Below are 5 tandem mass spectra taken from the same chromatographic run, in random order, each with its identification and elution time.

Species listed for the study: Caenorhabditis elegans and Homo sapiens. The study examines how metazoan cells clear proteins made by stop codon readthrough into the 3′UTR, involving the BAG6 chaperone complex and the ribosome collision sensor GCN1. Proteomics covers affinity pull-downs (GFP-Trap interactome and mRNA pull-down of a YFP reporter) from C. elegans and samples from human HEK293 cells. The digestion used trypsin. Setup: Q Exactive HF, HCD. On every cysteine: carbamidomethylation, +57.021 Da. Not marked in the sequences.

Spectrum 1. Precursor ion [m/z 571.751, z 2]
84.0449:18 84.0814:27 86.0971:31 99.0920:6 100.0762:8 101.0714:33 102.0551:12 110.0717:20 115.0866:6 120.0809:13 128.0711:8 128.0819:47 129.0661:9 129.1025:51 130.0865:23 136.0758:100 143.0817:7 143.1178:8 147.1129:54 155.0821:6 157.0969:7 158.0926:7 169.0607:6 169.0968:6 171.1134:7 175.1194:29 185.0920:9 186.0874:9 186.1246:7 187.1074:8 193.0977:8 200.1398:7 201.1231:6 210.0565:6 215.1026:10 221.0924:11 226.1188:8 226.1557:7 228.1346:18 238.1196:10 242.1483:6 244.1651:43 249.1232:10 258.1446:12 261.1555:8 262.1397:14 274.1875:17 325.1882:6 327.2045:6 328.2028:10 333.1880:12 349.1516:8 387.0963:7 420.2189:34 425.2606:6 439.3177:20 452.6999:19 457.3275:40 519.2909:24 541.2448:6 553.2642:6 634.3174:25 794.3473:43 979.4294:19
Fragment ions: 84.0449 [Imm-Q-NH3], 101.0714 [Imm-Q], 136.0758 [Imm-Y], 158.0926 [y1-NH3+], 175.1194 [y1+], 193.0977 [a2+], 221.0924 [b2+], 333.1880 [y3+], 349.1516 [b3+], 420.2189 [y4+], 452.6999 [y8-H2O++], 519.2909 [y5+], 634.3174 [y6+], 794.3473 [y7+], 979.4294 [y9+]
What it could be:
1. YGQCDVSGTR [99%]
Retention time: 23.3 min

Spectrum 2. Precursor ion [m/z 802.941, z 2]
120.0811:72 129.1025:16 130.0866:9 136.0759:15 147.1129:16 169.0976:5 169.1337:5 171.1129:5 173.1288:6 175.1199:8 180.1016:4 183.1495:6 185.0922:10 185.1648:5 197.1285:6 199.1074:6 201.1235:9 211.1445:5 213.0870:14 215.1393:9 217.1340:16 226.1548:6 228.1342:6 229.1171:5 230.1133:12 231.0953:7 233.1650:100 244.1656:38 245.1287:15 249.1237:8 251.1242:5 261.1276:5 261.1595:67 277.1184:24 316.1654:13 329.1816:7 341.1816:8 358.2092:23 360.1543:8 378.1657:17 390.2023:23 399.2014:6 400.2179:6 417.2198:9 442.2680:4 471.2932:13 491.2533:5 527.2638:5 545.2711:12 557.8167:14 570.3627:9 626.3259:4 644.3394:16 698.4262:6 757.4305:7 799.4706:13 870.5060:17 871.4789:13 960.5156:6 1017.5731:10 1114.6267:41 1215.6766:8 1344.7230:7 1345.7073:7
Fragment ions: 120.0811 [Imm-F], 129.1025 [y1-H2O+], 130.0866 [y1-NH3+], 147.1129 [y1+], 171.1129 [int TP-CO], 199.1074 [int TP], 217.1340 [int PF-CO], 226.1548 [y2-H2O+], 228.1342 [int QV], 230.1133 [int TQ], 233.1650 [a2+], 244.1656 [y2+], 245.1287 [int PF], 249.1237 [int FE-CO], 261.1595 [b2+], 277.1184 [int FE], 316.1654 [int PFA], 329.1816 [int TQV], 341.1816 [y3-NH3+], 358.2092 [y3+], 360.1543 [int FET-H2O], 378.1657 [int FET], 390.2023 [b3+], 400.2179 [int ATQV], 442.2680 [int TQVL], 471.2932 [y4+], 491.2533 [b4+], 545.2711 [int PFATQ], 557.8167 [y10++], 570.3627 [y5+], 644.3394 [int PFATQV], 698.4262 [y6+], 799.4706 [y7+], 870.5060 [y8+], 1017.5731 [y9+], 1114.6267 [y10+], 1215.6766 [y11+], 1344.7230 [y12+]
What it could be:
1. IFETPFATQVLNPK [99%]
Retention time: 140.8 min

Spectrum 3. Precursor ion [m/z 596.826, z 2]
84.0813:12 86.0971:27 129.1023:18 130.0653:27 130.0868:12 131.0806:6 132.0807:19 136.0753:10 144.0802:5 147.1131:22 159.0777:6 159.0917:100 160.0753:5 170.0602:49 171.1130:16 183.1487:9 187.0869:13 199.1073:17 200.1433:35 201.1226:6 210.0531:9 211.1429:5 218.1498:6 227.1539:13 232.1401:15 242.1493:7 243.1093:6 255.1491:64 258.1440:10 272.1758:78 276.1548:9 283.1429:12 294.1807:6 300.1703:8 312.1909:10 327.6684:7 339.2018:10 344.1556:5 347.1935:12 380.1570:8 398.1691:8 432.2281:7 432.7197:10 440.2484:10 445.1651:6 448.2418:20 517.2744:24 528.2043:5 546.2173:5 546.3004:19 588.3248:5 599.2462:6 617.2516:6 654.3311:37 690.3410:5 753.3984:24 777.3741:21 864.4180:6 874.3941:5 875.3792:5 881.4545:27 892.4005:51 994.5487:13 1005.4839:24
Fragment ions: 86.0971 [Imm-L/I], 171.1130 [a2+], 199.1073 [b2+], 232.1401 [y2+], 294.1807 [b3-H2O+], 312.1909 [b3+], 327.6684 [y6++], 339.2018 [int PIQ], 344.1556 [y3-NH3+], 432.2281 [y8-H2O++], 432.7197 [y8-NH3++], 440.2484 [b4+], 517.2744 [y5+], 546.3004 [y10++], 654.3311 [y6+], 753.3984 [y7+], 881.4545 [y8+], 994.5487 [y9+]
What it could be:
1. TPIQVHGVEGR [99%]
Probable second peptide in the scan: WLDSNQTAEK (2+, m/z 596.29): 147.1131 [y1+], 276.1548 [y2+], 300.1703 [b2+], 347.1935 [y3+], 448.2418 [y4+], 690.3410 [y6+], 777.3741 [y7+], 892.4005 [y8+], 1005.4839 [y9+]
Retention time: 42.7 min

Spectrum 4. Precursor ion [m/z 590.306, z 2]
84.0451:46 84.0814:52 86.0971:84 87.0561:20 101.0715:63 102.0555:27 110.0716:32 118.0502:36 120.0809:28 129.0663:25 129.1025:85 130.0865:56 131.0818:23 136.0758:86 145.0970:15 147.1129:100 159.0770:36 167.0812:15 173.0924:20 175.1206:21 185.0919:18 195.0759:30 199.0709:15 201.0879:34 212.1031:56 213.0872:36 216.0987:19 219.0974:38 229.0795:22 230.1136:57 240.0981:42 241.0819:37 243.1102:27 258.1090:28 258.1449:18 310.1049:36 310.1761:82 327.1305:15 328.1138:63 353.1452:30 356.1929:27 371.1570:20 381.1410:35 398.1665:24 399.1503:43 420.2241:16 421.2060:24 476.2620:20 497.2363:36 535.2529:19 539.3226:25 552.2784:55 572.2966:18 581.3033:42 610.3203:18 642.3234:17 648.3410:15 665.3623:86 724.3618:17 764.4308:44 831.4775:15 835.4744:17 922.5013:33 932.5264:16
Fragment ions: 84.0451 [Imm-E-H2O], 84.0814 [Imm-K-NH3], 86.0971 [Imm-L/I], 87.0561 [Imm-N], 101.0715 [a1+], 102.0555 [Imm-E], 129.1025 [y1-H2O+], 130.0865 [y1-NH3+], 131.0818 [int SA-CO], 136.0758 [Imm-Y], 147.1129 [y1+], 159.0770 [int SA], 230.1136 [a2+], 240.0981 [b2-H2O+], 241.0819 [b2-NH3+], 243.1102 [int NQ], 258.1090 [b2+], 258.1449 [int SAV], 310.1761 [y2+], 327.1305 [b3-H2O+], 328.1138 [b3-NH3+], 356.1929 [int LNQ], 398.1665 [b4-H2O+], 399.1503 [b4-NH3+], 420.2241 [y3-H2O+], 421.2060 [y3-NH3+], 497.2363 [b5-H2O+], 535.2529 [y4-NH3+], 552.2784 [y4+], 581.3033 [p-H2O++], 610.3203 [b6-H2O+], 648.3410 [y5-NH3+], 665.3623 [y5+], 724.3618 [b7-H2O+], 764.4308 [y6+], 835.4744 [y7+], 922.5013 [y8+]
What it could be:
1. QESAVLNQYK [99%]
Retention time: 46.9 min

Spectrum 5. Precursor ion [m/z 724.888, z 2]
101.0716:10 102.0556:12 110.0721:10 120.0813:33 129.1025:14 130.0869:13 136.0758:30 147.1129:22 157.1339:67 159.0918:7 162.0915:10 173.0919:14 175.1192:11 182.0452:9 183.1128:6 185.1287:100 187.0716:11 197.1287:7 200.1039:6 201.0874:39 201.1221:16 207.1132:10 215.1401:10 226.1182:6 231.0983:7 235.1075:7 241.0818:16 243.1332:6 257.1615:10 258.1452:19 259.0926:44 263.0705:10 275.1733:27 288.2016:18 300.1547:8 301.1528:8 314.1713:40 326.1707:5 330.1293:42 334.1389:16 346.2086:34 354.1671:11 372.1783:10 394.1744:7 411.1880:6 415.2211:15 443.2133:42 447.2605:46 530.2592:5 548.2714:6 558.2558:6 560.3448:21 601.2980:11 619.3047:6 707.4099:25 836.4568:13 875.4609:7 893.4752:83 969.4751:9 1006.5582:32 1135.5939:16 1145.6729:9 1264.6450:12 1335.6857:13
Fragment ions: 101.0716 [Imm-Q], 102.0556 [Imm-E], 120.0813 [Imm-F], 129.1025 [y1-H2O+], 130.0869 [y1-NH3+], 147.1129 [y1+], 157.1339 [a2+], 173.0919 [int TA], 185.1287 [b2+], 187.0716 [int GE], 197.1287 [int LT-H2O], 200.1039 [int AQ], 201.0874 [int AE], 215.1401 [int LT], 231.0983 [int EE-CO], 241.0818 [int EE-H2O], 243.1332 [int EI], 257.1615 [y2-H2O+], 258.1452 [y2-NH3+], 259.0926 [int EE], 275.1733 [y2+], 300.1547 [int EIG], 301.1528 [int TAQ], 314.1713 [b3+], 330.1293 [int AEE], 334.1389 [int GEF], 346.2086 [y3+], 354.1671 [int EEI-H2O], 372.1783 [int EEI], 415.2211 [a4+], 443.2133 [b4+], 447.2605 [y4+], 560.3448 [y5+], 707.4099 [y6+], 836.4568 [y7+], 875.4609 [y8-H2O+], 893.4752 [y8+], 1006.5582 [y9+], 1135.5939 [y10+], 1264.6450 [y11+], 1335.6857 [y12+]
What it could be:
1. IAEEIGEFLTAQK [99%]
Retention time: 129.1 min